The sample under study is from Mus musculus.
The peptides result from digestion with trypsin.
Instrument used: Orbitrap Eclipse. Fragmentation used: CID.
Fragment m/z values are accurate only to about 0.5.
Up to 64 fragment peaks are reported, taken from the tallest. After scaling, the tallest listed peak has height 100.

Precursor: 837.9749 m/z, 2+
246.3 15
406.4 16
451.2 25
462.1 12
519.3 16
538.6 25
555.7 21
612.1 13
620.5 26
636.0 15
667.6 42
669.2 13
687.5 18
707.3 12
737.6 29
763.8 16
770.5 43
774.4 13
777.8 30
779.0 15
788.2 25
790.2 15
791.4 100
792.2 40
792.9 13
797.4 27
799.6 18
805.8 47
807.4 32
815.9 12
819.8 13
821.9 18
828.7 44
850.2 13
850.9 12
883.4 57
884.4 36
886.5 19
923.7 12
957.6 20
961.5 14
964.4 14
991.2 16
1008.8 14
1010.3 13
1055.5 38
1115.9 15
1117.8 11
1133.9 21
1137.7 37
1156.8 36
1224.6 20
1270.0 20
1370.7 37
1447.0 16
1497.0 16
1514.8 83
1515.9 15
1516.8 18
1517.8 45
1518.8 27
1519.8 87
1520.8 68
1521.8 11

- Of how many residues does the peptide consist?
  10 residues long.

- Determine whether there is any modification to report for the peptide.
  Reportable modification: yes; a TMTpro tag on the N-terminus and a TMTpro tag on K10.

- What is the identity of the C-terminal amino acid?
  Lysine (K)

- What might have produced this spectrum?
  [TMTpro]-TLTGTTEESK[TMTpro] [98%]

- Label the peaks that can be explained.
  m/z 451.2: y1 +K[TMTpro]
m/z 538.6: y2 +S
m/z 667.6: y3 +E
m/z 1055.5: y7
m/z 1156.8: y8 +T
m/z 1270.0: y9 +L
m/z 406.4: b1 +[TMTpro]-T
m/z 519.3: b2 +L
m/z 620.5: b3 +T
m/z 1008.8: b7
m/z 1137.7: b8 +E
m/z 1224.6: b9 +S
m/z 828.7: parent-H2O²⁺

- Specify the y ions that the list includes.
  y1, y2, y3, y7, y8 and y9.

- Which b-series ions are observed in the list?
  b1, b2, b3, b7, b8 and b9.

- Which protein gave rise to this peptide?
  Collagen, type VI, alpha 3 (Col6a3, J3QQ16), residues 218 to 227.

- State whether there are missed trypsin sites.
  Zero missed sites.